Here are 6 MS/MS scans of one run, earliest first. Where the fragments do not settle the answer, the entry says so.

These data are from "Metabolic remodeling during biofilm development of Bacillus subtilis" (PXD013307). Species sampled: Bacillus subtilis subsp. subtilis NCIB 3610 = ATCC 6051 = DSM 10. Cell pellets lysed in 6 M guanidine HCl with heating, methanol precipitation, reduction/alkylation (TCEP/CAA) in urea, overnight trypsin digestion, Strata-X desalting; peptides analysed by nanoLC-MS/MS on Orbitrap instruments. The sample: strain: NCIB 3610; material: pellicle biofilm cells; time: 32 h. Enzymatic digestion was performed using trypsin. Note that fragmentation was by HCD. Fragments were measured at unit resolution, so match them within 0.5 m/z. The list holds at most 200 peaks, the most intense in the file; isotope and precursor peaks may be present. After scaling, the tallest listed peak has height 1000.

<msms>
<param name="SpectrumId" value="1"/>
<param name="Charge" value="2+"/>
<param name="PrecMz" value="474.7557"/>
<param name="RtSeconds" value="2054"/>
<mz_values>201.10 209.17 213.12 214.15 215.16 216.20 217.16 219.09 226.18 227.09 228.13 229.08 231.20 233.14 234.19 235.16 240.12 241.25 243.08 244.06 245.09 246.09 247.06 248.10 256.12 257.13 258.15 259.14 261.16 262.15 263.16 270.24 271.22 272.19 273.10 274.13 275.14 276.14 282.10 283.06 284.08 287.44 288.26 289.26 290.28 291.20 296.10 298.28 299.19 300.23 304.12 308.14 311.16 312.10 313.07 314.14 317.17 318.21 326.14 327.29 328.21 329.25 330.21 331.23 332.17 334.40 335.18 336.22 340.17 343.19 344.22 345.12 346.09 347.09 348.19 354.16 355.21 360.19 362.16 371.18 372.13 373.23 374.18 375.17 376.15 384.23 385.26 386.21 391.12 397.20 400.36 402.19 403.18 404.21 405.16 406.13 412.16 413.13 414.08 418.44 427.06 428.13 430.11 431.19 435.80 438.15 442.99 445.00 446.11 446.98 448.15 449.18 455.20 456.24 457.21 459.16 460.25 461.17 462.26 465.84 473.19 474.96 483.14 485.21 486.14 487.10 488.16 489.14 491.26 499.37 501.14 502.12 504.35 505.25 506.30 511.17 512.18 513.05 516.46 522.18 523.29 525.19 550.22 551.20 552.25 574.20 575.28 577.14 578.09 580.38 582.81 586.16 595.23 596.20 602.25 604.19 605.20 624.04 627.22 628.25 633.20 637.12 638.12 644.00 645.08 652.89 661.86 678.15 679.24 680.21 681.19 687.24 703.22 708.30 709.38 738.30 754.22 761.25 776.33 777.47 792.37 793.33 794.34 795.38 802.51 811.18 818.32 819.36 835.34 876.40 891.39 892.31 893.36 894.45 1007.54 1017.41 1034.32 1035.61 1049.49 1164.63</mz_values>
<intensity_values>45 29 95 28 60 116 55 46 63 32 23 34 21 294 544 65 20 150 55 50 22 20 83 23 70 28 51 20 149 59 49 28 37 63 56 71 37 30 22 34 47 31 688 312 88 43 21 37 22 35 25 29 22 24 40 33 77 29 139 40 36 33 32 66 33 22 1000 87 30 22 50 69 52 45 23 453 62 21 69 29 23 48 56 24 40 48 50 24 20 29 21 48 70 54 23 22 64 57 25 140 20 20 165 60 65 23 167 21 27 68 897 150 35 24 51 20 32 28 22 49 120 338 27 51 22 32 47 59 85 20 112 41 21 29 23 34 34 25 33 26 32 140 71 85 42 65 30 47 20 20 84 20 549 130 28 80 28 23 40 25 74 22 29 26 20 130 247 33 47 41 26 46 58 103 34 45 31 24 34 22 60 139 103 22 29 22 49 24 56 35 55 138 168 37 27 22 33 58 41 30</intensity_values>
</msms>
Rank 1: EE[Dehydrated]LFITSK
Confidence in the match: 0.45
Lower-ranked matches: E[Dehydrated]ELFITSK - 0.45
Same sequence; the site is what is uncertain.
Taxon: Bacillus subtilis | Measured neutral mass: 947.497 Da
Fragment annotation, taking the likeliest candidate: 234.19 = y2, 335.18 = y3, 448.15 = y4, 595.23 = y5, 708.30 = y6, 241.25 = b2, 354.16 = b3, 501.14 = b4, 213.12 = a2, 326.14 = a3, 355.21 = b3 13C, 449.18 = y4 13C, 502.12 = b4 13C, 709.38 = y6 13C

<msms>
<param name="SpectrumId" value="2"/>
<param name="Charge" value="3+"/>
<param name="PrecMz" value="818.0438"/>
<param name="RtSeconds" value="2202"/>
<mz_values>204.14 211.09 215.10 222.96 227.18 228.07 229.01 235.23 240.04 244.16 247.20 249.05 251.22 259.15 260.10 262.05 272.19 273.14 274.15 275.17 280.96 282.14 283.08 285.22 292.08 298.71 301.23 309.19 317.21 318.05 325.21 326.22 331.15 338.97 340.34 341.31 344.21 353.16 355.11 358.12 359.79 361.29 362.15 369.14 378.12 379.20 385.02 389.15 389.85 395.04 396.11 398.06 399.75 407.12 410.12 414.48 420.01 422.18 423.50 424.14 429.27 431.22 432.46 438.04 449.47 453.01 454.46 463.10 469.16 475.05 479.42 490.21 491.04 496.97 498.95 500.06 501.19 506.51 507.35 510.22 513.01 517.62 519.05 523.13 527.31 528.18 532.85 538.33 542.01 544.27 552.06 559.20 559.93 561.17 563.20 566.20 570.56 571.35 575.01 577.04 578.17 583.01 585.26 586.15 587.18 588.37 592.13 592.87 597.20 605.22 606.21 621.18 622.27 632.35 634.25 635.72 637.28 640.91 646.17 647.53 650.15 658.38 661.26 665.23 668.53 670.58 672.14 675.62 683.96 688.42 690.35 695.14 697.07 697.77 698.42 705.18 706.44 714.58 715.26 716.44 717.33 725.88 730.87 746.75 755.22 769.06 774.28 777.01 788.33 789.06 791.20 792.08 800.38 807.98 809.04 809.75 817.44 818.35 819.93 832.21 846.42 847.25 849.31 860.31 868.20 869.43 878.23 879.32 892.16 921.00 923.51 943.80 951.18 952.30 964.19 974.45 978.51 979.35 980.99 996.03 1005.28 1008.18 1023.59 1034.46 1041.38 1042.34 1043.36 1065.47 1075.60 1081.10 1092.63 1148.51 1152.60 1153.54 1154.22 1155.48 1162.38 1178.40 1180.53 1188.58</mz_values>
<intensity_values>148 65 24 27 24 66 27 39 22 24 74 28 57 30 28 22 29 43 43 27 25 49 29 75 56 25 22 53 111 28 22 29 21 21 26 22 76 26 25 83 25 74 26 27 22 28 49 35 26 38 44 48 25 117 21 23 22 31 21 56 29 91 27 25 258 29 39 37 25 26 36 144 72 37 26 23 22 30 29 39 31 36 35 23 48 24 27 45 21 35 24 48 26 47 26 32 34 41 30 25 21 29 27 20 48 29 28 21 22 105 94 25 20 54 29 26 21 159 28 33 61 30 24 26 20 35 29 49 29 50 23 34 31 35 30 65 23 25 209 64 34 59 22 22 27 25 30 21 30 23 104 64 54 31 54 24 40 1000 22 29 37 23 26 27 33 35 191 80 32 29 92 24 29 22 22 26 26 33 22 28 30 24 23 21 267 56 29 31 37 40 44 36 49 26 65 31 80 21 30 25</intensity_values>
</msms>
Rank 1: KYN[Deamidated]GGGHPLASGASIYSWDEADR
Confidence in the match: 0.95
Molecular formula: C107H154N30O37 | Share of listed intensity explained: 22% | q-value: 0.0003 | Taxon: Bacillus subtilis | Measured neutral mass: 2451.110 Da
Fragment annotation: 490.21 = y4, 605.22 = y5, 791.20 = y6, 878.23 = y7, 1041.38 = y8, 869.43 = y16²⁺, 1023.59 = y20²⁺, 1081.10 = y21²⁺, 292.08 = b2, 407.12 = b3, 204.14 = b3²⁺, 715.26 = b7, 358.12 = b7²⁺, 706.44 = b15²⁺, 274.15 = b2-H2O, 389.15 = b3-H2O, 640.91 = b14-H2O²⁺, 379.20 = a3, 716.44 = b7 13C, 792.08 = y6 13C, 879.32 = y7 13C, 1042.34 = y8 13C

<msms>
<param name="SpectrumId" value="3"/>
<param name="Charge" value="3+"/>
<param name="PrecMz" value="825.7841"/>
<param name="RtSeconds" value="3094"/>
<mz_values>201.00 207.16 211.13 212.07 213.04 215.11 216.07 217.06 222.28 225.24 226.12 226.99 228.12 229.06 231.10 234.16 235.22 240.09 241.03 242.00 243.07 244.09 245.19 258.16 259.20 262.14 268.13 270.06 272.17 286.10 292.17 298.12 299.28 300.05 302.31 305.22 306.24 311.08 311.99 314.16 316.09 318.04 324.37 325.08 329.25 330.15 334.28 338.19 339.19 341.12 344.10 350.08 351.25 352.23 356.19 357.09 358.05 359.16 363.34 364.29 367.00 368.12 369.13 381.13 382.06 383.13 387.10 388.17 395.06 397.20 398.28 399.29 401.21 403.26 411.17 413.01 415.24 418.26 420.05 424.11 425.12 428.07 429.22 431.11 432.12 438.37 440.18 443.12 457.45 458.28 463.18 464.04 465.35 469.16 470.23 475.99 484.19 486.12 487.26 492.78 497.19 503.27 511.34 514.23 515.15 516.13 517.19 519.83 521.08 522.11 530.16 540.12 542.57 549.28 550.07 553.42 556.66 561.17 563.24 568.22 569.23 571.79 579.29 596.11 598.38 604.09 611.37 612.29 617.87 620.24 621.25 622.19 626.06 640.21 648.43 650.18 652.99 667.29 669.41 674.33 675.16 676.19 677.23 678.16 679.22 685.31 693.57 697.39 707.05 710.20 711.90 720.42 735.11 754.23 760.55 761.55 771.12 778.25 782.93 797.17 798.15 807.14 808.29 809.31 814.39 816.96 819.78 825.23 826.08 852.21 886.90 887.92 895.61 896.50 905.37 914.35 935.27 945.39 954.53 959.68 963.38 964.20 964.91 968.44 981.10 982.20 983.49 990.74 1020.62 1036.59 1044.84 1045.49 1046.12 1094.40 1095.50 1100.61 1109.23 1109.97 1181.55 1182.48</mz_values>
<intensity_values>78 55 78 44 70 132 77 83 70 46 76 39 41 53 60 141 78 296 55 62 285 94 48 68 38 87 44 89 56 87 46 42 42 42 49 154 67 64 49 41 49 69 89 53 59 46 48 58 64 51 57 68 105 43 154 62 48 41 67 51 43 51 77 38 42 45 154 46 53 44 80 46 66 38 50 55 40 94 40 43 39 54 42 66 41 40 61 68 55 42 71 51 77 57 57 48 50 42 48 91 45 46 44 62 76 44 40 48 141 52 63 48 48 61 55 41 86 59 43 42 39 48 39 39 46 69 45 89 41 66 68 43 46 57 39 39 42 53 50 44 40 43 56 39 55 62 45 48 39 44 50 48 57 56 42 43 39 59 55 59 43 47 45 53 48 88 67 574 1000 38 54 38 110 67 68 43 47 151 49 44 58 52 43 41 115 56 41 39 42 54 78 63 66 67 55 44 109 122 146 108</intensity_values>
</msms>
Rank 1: EKEQAVSALREQVASLSVMIASK via the M+1 peak
Confidence in the match: 0.98
Molecular formula: C105H184N30O36S | Share of listed intensity explained: 11% | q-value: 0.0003 | Taxon: Bacillus subtilis | Measured neutral mass: 2474.330 Da (M+1 peak)
Fragment annotation: 234.16 = y2, 305.22 = y3, 418.26 = y4, 549.28 = y5, 648.43 = y6, 553.42 = y11²⁺, 852.21 = y16²⁺, 895.61 = y17²⁺, 945.39 = y18²⁺, 1109.23 = y21²⁺, 387.10 = b3, 515.15 = b4, 240.09 = b2-H2O, 388.17 = b3 13C

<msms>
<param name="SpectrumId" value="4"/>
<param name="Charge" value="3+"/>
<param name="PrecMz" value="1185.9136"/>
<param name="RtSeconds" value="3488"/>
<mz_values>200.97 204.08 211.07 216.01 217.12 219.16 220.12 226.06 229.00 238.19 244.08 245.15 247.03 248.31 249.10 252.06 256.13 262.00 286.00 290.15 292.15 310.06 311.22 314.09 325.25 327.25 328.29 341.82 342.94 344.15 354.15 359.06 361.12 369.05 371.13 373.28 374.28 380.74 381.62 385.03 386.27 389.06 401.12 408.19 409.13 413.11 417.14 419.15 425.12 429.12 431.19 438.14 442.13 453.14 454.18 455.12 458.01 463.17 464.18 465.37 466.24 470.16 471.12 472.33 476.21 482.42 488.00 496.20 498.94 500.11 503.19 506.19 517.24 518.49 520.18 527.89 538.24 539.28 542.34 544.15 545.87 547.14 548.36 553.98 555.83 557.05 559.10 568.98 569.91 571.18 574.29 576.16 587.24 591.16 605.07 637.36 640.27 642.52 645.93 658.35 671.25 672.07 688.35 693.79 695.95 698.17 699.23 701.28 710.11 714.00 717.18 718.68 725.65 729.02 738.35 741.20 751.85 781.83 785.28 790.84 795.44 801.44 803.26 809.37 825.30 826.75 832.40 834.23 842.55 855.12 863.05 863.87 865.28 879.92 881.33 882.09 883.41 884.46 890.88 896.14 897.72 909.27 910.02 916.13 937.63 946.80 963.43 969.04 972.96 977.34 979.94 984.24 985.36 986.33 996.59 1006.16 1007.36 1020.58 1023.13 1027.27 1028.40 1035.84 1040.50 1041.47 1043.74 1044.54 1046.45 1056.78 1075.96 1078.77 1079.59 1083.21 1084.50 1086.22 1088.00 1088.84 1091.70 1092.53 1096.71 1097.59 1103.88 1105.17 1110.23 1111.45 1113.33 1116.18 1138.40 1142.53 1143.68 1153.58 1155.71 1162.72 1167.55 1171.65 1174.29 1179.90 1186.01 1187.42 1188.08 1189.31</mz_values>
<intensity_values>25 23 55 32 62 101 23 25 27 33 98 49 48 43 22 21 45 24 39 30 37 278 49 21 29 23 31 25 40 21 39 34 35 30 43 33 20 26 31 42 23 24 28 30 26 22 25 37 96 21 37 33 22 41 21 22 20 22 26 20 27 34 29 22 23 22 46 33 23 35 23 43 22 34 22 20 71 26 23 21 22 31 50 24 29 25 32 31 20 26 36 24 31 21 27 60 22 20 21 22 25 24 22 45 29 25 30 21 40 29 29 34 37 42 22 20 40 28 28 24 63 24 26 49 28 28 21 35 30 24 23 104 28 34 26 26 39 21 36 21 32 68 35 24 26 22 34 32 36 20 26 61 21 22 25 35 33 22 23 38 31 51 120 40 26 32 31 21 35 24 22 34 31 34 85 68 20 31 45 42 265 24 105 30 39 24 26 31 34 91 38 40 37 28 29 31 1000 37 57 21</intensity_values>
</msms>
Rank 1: SESDSVFDQHGITVLVDKESLDIMNGTVIDYK via the M+1 peak
Confidence in the match: 0.75
Lower-ranked matches: SESDSVFDQ[Deamidated]HGITVLVDKESLDIMNGTVIDYK - 0.20
Either deamidation, or the instrument picked a heavier isotope.
Taxon: Bacillus subtilis | Measured neutral mass: 3554.719 Da (M+1 peak)
Fragment annotation, taking the likeliest candidate: 310.06 = y2, 425.12 = y3, 538.24 = y4, 637.36 = y5, 738.35 = y6, 795.44 = y7, 1040.50 = y9, 1153.58 = y10, 1027.27 = y18²⁺, 217.12 = b2, 419.15 = b4, 506.19 = b5, 1088.00 = b20²⁺, 401.12 = b4-H2O, 587.24 = b6-H2O, 977.34 = b9-H2O, 539.28 = y4 13C, 1041.47 = y9 13C

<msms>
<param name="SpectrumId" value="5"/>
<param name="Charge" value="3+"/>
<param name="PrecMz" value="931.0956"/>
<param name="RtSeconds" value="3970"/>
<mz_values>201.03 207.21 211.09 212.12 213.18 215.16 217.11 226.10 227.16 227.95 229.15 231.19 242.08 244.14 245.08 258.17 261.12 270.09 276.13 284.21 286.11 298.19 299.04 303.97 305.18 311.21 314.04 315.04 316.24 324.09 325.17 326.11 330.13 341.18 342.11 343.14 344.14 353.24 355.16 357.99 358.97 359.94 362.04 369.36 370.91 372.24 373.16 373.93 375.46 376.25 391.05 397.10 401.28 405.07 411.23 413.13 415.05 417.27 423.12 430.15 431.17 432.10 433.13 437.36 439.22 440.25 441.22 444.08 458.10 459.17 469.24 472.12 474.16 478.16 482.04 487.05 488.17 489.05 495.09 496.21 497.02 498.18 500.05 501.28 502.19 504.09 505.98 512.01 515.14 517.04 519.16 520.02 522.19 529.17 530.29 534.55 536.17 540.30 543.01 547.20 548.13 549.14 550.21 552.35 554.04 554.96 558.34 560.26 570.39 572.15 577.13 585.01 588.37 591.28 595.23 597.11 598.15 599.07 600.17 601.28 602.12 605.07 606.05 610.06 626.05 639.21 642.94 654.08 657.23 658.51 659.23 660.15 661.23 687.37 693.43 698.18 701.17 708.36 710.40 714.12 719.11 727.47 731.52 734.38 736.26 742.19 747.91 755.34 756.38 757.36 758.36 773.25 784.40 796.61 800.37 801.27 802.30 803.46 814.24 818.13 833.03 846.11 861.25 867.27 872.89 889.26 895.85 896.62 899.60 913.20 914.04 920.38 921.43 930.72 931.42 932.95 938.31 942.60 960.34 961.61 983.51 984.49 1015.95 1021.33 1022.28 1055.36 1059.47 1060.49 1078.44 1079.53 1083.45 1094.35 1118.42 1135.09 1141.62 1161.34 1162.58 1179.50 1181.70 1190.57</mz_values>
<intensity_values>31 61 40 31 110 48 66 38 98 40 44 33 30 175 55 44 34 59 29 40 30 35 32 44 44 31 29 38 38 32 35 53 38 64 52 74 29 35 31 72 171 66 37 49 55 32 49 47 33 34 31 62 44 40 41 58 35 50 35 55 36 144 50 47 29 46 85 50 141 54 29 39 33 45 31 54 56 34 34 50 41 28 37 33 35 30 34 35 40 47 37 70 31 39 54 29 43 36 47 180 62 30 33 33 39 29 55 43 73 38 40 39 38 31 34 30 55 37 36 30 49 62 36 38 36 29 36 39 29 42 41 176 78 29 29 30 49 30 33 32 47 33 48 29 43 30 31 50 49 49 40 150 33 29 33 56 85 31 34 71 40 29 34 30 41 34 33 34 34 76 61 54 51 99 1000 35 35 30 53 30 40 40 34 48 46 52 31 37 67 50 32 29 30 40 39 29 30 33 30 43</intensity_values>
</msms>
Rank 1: DQDVFMGDFPIMTDTGTFIIN[Deamidated]GAER
Confidence in the match: 0.95
Molecular formula: C122H183N29O42S2 | Share of listed intensity explained: 18% | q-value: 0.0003 | Taxon: Bacillus subtilis | Measured neutral mass: 2790.265 Da
Fragment annotation: 303.97 = y2, 432.10 = y4, 547.20 = y5, 660.15 = y6, 773.25 = y7, 920.38 = y8, 1021.33 = y9, 1078.44 = y10, 1179.50 = y11, 942.60 = y17²⁺, 244.14 = b2, 358.97 = b3, 458.10 = b4, 605.07 = b5, 736.26 = b6, 1055.36 = b9, 433.13 = y4 13C, 459.17 = b4 13C, 548.13 = y5 13C, 661.23 = y6 13C, 1079.53 = y10 13C

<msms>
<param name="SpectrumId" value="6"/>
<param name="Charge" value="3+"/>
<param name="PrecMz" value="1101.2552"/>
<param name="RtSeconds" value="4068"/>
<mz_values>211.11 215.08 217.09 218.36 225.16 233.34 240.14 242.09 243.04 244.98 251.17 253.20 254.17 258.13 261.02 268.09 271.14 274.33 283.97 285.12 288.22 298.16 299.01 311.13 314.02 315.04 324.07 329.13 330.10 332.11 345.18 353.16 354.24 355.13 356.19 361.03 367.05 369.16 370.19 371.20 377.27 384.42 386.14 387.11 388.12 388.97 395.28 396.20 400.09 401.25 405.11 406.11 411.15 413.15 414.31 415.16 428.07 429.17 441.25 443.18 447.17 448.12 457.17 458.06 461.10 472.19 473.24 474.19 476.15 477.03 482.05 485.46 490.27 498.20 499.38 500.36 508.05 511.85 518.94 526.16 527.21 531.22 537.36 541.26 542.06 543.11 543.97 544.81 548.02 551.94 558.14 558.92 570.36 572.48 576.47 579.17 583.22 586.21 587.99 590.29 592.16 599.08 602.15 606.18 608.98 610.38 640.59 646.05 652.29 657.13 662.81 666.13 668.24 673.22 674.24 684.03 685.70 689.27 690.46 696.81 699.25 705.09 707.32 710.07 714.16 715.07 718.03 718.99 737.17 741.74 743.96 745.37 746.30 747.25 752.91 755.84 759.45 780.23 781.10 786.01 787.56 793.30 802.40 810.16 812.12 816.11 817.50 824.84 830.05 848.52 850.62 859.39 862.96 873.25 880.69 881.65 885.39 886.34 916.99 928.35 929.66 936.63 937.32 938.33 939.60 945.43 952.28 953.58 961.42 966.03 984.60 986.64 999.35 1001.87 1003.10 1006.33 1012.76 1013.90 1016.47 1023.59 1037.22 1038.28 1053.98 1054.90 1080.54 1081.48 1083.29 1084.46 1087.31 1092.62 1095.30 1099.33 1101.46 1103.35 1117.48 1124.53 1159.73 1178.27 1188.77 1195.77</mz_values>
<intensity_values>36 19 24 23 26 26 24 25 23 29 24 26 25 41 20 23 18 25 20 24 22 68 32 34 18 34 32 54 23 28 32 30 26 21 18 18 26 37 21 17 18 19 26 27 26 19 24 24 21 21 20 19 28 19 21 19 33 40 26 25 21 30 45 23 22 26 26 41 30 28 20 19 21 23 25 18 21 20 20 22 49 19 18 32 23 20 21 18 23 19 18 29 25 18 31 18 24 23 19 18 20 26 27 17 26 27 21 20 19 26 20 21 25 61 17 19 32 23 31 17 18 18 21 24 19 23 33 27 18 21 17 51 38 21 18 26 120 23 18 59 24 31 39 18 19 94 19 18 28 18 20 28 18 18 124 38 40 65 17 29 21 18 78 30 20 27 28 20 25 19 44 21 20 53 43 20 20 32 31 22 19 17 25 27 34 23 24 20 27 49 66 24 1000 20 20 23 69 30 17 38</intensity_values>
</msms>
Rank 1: TLGRVPTVQEIADHLEIEAEDVVLAQEAVR via the M+1 peak
Confidence in the match: 0.99
Molecular formula: C143H238N40O49 | Share of listed intensity explained: 13% | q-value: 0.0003 | Taxon: Bacillus subtilis | Measured neutral mass: 3300.744 Da (M+1 peak)
Fragment annotation: 345.18 = y3, 474.19 = y4, 602.15 = y5, 673.22 = y6, 885.39 = y8, 984.60 = y9, 1053.98 = y19²⁺, 215.08 = b2, 428.07 = b4, 527.21 = b5, 759.45 = b14²⁺, 816.11 = b15²⁺, 880.69 = b16²⁺, 1001.87 = b18²⁺, 707.32 = b7-H2O, 1092.62 = b20-H2O²⁺, 674.24 = y6 13C